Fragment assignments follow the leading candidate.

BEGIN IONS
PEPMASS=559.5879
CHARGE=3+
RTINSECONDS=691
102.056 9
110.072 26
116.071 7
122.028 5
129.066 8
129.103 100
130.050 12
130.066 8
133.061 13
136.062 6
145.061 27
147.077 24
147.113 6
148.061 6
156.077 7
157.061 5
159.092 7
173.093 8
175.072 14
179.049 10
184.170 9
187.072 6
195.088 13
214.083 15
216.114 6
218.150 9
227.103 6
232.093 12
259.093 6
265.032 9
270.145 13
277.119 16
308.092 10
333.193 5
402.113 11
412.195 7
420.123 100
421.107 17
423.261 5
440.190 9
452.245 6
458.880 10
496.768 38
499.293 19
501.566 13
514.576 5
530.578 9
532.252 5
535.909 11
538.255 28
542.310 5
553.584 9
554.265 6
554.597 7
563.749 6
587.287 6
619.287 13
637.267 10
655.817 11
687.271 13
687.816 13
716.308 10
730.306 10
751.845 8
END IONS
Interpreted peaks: {"218.150": "y2", "619.287": "y11 2+", "687.816": "y12 2+", "751.845": "y14 2+", "501.566": "y14 3+", "530.578": "y15 3+", "175.072": "b2", "232.093": "b3", "440.190": "b5", "563.749": "b12 2+", "637.267": "b13 2+", "730.306": "b14 2+", "587.287": "y11-CH4SO 2+", "655.817": "y12-CH4SO 2+", "157.061": "b2-H2O", "214.083": "b3-H2O", "147.077": "a2", "412.195": "a5", "538.255": "precursor-CH4SO 3+", "553.584": "precursor-H2O 3+", "102.056": "imm(E)", "110.072": "imm(H)", "159.092": "imm(W)"}
Candidate sequences:
* SSGAHGEEGSARM(ox)WKA | fairly confident, 90%
Molecular formula: C68H105N23O25S | Calculated mass: 1675.7373 Da | Bonds covered: 8 of 15 | Protein's organism: Mus musculus | Order not fixed by the main ion series: G6-R12, K15-A16

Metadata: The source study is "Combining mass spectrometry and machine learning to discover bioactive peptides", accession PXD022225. Biological source: Mus musculus. The sample: material: liver; strain: C57BL/KS; genotype: Lepr db/+; health: lean control; time: age 15 weeks. The peptides were analyzed without enzymatic digestion. Fragmentation | HCD.